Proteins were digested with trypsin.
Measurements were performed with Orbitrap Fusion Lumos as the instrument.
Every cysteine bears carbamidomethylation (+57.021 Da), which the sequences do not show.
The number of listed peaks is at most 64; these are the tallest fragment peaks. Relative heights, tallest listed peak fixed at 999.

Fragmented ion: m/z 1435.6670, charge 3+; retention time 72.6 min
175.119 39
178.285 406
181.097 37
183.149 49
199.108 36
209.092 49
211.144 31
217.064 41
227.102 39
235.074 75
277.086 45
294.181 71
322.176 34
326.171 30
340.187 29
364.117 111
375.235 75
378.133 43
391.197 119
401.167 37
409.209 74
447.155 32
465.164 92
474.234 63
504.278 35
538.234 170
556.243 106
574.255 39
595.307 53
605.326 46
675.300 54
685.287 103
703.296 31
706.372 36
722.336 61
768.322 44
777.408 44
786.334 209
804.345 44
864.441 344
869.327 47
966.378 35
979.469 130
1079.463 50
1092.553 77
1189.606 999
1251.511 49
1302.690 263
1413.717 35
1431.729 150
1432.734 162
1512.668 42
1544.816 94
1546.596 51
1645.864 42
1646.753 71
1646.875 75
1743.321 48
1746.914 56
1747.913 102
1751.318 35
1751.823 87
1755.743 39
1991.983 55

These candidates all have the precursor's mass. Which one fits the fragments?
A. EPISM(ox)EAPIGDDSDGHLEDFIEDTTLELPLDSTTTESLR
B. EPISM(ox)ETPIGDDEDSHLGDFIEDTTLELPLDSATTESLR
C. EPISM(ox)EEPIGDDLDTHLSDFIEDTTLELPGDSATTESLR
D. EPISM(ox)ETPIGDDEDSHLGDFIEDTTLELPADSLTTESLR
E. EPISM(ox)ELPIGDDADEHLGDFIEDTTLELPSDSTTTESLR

The answer is B, EPISM(ox)ETPIGDDEDSHLGDFIEDTTLELPLDSATTESLR.

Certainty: 0.99
Peak assignments:
m/z 1189.61: y(11)
m/z 864.44: y(8)
m/z 1302.69: y(12)
m/z 786.33: b(7)-H2O
m/z 1432.73: y(13) iso1
m/z 1431.73: y(13)
m/z 979.47: y(9)
m/z 364.12: internal SM(ox)E
m/z 556.24: b(5)-H2O
m/z 685.29: b(6)-H2O
m/z 1747.91: y(16) iso1
m/z 1544.82: y(14)
m/z 465.16: internal SM(ox)ET
m/z 1751.82: y(32)++ iso1
m/z 1092.55: y(10)
m/z 375.24: y(3)
m/z 1646.88: y(15) iso1
m/z 235.07: internal SM(ox)
m/z 409.21: b(4)-H2O
m/z 1746.91: y(16)
m/z 675.30: a(6)
m/z 595.31: y(11)++
m/z 209.09: b(2)-H2O
m/z 183.15: internal PI-CO
m/z 605.33: y(5)
m/z 277.09: internal M(ox)E
m/z 804.35: b(7)
m/z 777.41: y(7)
m/z 378.13: internal M(ox)ET
m/z 1645.86: y(15)
m/z 217.06: internal SM(ox)-H2O
m/z 175.12: y(1)
m/z 227.10: b(2)
m/z 574.26: b(5)
m/z 401.17: internal IGDD
m/z 199.11: a(2)
m/z 706.37: y(6)
m/z 1751.32: y(32)++
m/z 504.28: y(4)
m/z 1413.72: y(13)-H2O
m/z 322.18: b(3)-H2O
m/z 211.14: internal PI
m/z 703.30: b(6)
m/z 326.17: internal PLD
m/z 340.19: b(3)